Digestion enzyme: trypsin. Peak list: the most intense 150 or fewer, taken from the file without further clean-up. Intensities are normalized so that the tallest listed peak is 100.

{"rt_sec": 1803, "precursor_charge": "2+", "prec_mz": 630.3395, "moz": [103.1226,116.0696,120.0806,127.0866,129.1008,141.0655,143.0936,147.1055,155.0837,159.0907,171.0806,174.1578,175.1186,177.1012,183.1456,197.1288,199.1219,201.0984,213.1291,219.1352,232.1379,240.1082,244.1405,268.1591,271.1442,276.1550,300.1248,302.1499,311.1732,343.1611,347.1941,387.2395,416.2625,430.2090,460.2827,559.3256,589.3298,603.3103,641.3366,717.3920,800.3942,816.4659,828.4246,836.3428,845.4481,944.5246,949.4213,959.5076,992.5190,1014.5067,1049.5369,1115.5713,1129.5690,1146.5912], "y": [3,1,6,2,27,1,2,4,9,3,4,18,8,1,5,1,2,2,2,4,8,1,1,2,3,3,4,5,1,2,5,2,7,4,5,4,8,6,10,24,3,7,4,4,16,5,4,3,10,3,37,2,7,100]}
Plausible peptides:
1) IPGFQQELATR - confident, 99%
Mass error: -2.0 ppm
Bond coverage: 8 of 10
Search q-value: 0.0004
Stretches of unproven order: L8-T10
Identified fragments:
* 120.0806 = imm(F)
* 175.1186 = y1
* 302.1499 = internal PGF
* 430.2090 = internal PGFQ
* 460.2827 = y4
* 589.3298 = y5
* 717.3920 = y6
* 800.3942 = b7
* 828.4246 = y7-NH3
* 845.4481 = y7
* 992.5190 = y8
* 1049.5369 = y9
* 1129.5690 = y10-NH3
* 1146.5912 = y10